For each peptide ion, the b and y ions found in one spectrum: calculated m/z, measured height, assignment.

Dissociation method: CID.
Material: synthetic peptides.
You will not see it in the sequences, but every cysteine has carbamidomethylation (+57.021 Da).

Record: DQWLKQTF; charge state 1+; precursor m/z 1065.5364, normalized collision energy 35
395.19   50 "y(3)"
430.17   490 "b(3)"
523.29   270 "y(4)"
543.26   540 "b(4)"
636.37   180 "y(5)"
671.35   80 "b(5)"
799.41   1000 "b(6)"
822.45   210 "y(6)"
900.46   720 "b(7)"
950.51   290 "y(7)"

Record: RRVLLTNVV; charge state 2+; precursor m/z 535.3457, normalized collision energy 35
217.15   21 "y(2)"
313.21   43 "b(2)"
319.73   43 "b(5)^2"
370.25   85 "b(6)^2"
427.27   1000 "b(7)^2"
476.81   766 "b(8)^2"
525.36   43 "b(4)"
853.54   85 "b(7)"

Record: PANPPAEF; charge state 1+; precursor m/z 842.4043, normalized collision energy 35
380.19   30 "b(4)"
463.22   50 "y(4)"
548.28   40 "b(6)"
560.27   1000 "y(5)"
674.31   180 "y(6)"
677.33   200 "b(7)"

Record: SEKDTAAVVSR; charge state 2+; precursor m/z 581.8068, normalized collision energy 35
175.12   10 "y(1)"
217.08   20 "b(2)"
262.15   60 "y(2)"
345.18   50 "b(3)"
361.22   140 "y(3)"
460.20   340 "b(4)"
473.77   1000 "y(9)^2"
531.32   270 "y(5)"
538.29   40 "y(10)^2"
561.25   80 "b(5)"
602.36   250 "y(6)"
632.29   90 "b(6)"
703.33   510 "b(7)"
802.39   70 "b(8)"
818.44   780 "y(8)"
901.46   40 "b(9)"
946.53   120 "y(9)"
988.49   10 "b(10)"